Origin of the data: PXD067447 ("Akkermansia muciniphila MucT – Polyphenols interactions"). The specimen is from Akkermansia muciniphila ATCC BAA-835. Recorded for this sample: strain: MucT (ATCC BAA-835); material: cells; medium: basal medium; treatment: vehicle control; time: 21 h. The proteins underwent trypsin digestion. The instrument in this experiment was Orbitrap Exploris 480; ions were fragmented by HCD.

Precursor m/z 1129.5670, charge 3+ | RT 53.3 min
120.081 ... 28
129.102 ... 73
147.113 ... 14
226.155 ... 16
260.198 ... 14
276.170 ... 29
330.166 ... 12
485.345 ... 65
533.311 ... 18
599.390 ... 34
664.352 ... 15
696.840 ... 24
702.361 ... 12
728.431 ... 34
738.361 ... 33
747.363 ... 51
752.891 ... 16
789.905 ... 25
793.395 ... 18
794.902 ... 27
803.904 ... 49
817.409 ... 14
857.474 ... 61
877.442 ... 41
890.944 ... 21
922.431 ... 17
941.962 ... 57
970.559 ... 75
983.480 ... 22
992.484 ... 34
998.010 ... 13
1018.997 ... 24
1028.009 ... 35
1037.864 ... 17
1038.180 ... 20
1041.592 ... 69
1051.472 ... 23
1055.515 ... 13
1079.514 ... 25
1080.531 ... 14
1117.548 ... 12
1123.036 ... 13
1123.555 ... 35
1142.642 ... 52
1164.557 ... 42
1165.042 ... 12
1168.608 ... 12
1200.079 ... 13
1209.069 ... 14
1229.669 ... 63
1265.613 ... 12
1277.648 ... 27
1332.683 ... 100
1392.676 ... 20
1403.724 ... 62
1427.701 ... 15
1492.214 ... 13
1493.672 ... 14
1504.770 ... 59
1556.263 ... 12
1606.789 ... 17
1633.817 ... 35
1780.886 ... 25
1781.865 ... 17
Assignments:
  120.081 immonium F
  129.102 y1-H2O
  147.113 y1
  226.155 internal PK
  260.198 y2
  276.170 b2
  330.166 internal LDT
  485.345 y4
  533.311 b4
  599.390 y5
  664.352 b5
  696.840 b11++
  702.361 y13++
  728.431 y6
  738.361 b12-H2O++
  747.363 b12++
  752.891 y14++
  793.395 b6
  794.902 b13-H2O++
  803.904 b13++
  817.409 y15++
  857.474 y7
  877.442 b14++
  890.944 y16++
  922.431 b7
  941.962 b15++
  970.559 y8
  983.480 b16-H2O++
  992.484 b16++
  998.010 y18++
  1018.997 b17-H2O++
  1028.009 b17++
  1041.592 y9
  1051.472 b8
  1055.515 y19++
  1079.514 b18++
  1123.036 b19++
  1123.555 p-H2O+++
  1142.642 y10
  1164.557 b9
  1165.042 b20-NH3++
  1168.608 y21++
  1200.079 b21-H2O++
  1209.069 b21++
  1229.669 y11
  1265.613 b22++
  1277.648 b10
  1332.683 y12
  1392.676 b11
  1403.724 y13
  1427.701 y25++
  1492.214 y26++
  1504.770 y14
  1556.263 y27++
  1606.789 b13
  1633.817 y15
  1780.886 y16
Best hit: FKKEMEEELLDTLFETACSTALEENPKLK
Match confidence: very strong, 99%
Modifications: none | Elemental formula: C149H240N34O51S2 | Mass error: +3.5 ppm | Share of listed intensity explained: 94% | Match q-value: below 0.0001 | Organism: Akkermansia muciniphila | Precursor neutral mass: 3385.679 Da | Order taken from the database: F1-K2, P26-K27